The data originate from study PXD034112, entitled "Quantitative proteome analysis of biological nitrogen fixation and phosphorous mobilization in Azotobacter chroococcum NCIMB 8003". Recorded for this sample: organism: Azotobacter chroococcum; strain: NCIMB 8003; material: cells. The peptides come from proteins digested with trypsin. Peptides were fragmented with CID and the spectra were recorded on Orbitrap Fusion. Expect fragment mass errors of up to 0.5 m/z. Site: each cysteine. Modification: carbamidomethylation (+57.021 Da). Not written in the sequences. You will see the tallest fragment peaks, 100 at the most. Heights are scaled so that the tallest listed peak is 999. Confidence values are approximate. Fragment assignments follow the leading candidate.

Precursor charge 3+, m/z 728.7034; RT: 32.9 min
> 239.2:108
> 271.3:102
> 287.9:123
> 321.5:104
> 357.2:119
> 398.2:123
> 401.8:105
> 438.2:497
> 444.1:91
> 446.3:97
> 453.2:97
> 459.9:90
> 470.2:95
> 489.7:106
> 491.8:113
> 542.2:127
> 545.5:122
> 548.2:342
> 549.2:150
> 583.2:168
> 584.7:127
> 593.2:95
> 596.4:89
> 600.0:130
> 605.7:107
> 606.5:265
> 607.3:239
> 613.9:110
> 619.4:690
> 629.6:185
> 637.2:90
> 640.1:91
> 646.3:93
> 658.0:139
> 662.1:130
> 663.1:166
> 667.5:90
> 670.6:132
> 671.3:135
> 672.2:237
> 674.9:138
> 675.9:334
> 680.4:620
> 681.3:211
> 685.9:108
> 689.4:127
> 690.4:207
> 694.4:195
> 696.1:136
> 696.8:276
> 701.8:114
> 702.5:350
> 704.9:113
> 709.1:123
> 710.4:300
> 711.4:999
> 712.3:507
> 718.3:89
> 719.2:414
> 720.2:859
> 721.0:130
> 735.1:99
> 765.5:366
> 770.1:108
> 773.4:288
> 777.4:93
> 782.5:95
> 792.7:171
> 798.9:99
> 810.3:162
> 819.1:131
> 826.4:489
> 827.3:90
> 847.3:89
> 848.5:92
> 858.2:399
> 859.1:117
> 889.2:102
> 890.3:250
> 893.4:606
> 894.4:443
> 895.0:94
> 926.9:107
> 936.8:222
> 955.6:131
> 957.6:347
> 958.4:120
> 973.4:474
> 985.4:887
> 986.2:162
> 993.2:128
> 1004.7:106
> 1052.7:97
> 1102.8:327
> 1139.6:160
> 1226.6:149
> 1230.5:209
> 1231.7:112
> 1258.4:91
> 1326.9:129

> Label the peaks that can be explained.
y7	711.4
y17^2+	893.4
y7 isotope	712.3
b8 or y8	826.4
y9	973.4
y16^2+	858.2
y18^2+	957.6
y6	548.2
b12^2+	606.5
y12	1230.5
y6 isotope	549.2
b15^2+	819.1
y12 isotope	1231.7
b18^2+	926.9
b5	470.2
b16^2+	847.3

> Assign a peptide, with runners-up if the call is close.
AAQKALNEKGAEFDYGSASAR
Reliability: almost certain, 99%

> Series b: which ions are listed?
b5, b12, b15, b16 and b18.